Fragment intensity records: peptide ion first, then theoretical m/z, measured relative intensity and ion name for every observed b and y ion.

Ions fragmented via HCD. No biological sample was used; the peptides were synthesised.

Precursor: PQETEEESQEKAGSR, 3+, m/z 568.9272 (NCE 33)
[
• 175.1190 : 5% y1
• 226.1186 : 67% b2
• 259.6559 : 7% y5²⁺
• 319.1725 : 23% y3
• 355.1612 : 23% b3
• 390.2096 : 41% y4
• 431.7225 : 27% y8²⁺
• 456.2089 : 5% b4
• 496.2438 : 13% y9²⁺
• 518.3045 : 23% y5
• 560.7651 : 27% y10²⁺
• 585.2515 : 8% b5
• 625.2864 : 18% y11²⁺
• 647.3471 : 25% y6
• 675.8102 : 52% y12²⁺
• 714.2941 : 9% b6
• 722.3154 : 9% b13²⁺
• 740.3315 : 100% y13²⁺
• 775.4057 : 13% y7
• 804.3608 : 34% y14²⁺
• 843.3367 : 11% b7
• 862.4377 : 18% y8
• 991.4803 : 13% y9
• 1120.5229 : 11% y10
]

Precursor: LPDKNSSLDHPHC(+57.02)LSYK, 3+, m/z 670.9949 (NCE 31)
[
• 147.1128 : 4% y1
• 199.1077 : 1% y3²⁺
• 211.1441 : 2% b2
• 310.1761 : 2% y2
• 326.1711 : 2% b3
• 397.2082 : 1% y3
• 404.1945 : 1% y6²⁺
• 452.7209 : 8% y7²⁺
• 454.2660 : 1% b4
• 521.2504 : 3% y8²⁺
• 554.2751 : 2% b10²⁺
• 670.3229 : 3% y5
• 671.3309 : 100% b12²⁺
• 722.3379 : 2% y12²⁺
• 742.3730 : 1% b7
• 751.3463 : 1% b13²⁺
• 779.3594 : 6% y13²⁺
• 807.3818 : 1% y6
• 843.4069 : 4% y14²⁺
• 851.4043 : 2% b15²⁺
• 900.9203 : 8% y15²⁺
• 904.4346 : 8% y7
• 932.9360 : 1% b16²⁺
• 949.4467 : 5% y16²⁺
• 970.4840 : 2% b9
• 1107.5430 : 2% b10
]

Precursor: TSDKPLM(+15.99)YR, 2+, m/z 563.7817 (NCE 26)
[
• 175.1190 : 3% y1
• 189.0870 : 6% b2
• 304.1139 : 7% b3
• 338.1823 : 2% y2
• 348.1809 : 2% y5²⁺
• 412.2284 : 23% y6²⁺
• 432.2089 : 8% b4
• 469.7419 : 16% y7²⁺
• 485.2177 : 2% y3
• 513.2579 : 15% y8²⁺
• 529.2617 : 1% b5
• 598.3018 : 4% y4
• 642.3457 : 1% b6
• 695.3545 : 100% y5
• 789.3811 : 1% b7
• 823.4495 : 5% y6
• 938.4764 : 8% y7
• 952.4445 : 1% b8
• 1025.5084 : 1% y8
]

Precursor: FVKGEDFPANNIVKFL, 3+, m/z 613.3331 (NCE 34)
[
• 132.1019 : 31% y1
• 247.1441 : 21% b2
• 279.1703 : 78% y2
• 310.2125 : 3% y5²⁺
• 338.6687 : 10% b6²⁺
• 375.2391 : 26% b3
• 407.2653 : 100% y3
• 432.2605 : 6% b4
• 460.7292 : 8% b8²⁺
• 506.3337 : 53% y4
• 508.3004 : 9% y9²⁺
• 553.2693 : 6% b10²⁺
• 561.3031 : 16% b5
• 610.2908 : 7% b11²⁺
• 619.4178 : 10% y5
• 666.8328 : 2% b12²⁺
• 676.3301 : 52% b6
• 733.4607 : 7% y6
• 823.3985 : 78% b7
• 847.5036 : 10% y7
• 918.5407 : 5% y8
• 991.4883 : 8% b9
• 1015.5935 : 4% y9
• 1105.5312 : 3% b10
• 1219.5742 : 5% b11
• 1332.6583 : 1% b12
]

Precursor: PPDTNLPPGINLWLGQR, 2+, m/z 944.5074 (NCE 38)
[
• 175.1190 : 19% y1
• 195.1128 : 4% b2
• 310.1397 : 22% b3
• 360.1990 : 7% y3
• 411.1874 : 8% b4
• 473.2831 : 7% y4
• 525.2303 : 23% b5
• 577.3275 : 5% y10²⁺
• 625.8538 : 21% y11²⁺
• 638.3144 : 16% b6
• 659.3624 : 11% y5
• 886.4894 : 8% y7
• 1056.5948 : 7% y9
• 1153.6477 : 30% y10
• 1250.7004 : 100% y11
]

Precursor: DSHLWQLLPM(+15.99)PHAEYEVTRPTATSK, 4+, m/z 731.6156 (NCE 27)
[
• 147.1128 : 16% y1
• 234.1448 : 6% y2
• 340.1252 : 40% b3
• 384.1772 : 5% b6²⁺
• 440.7192 : 7% b7²⁺
• 453.2092 : 37% b4
• 497.2613 : 5% b8²⁺
• 562.9531 : 23% y15³⁺
• 604.3301 : 5% y6
• 639.2885 : 13% b5
• 644.3157 : 61% y17³⁺
• 682.0104 : 13% y18³⁺
• 691.3515 : 11% y12²⁺
• 719.7051 : 6% y19³⁺
• 726.8701 : 26% y13²⁺
• 762.3914 : 8% y20³⁺
• 767.3471 : 20% b6
• 795.3995 : 8% y14²⁺
• 806.3951 : 12% b20³⁺
• 824.4178 : 28% y21³⁺
• 843.9259 : 67% y15²⁺
• 862.1125 : 6% y22³⁺
• 880.4312 : 52% b7
• 917.4436 : 6% y16²⁺
• 926.4499 : 11% b24³⁺
• 965.9700 : 100% y17²⁺
• 993.5153 : 32% b8
• 1022.5120 : 10% y18²⁺
• 1079.0541 : 6% y19²⁺
]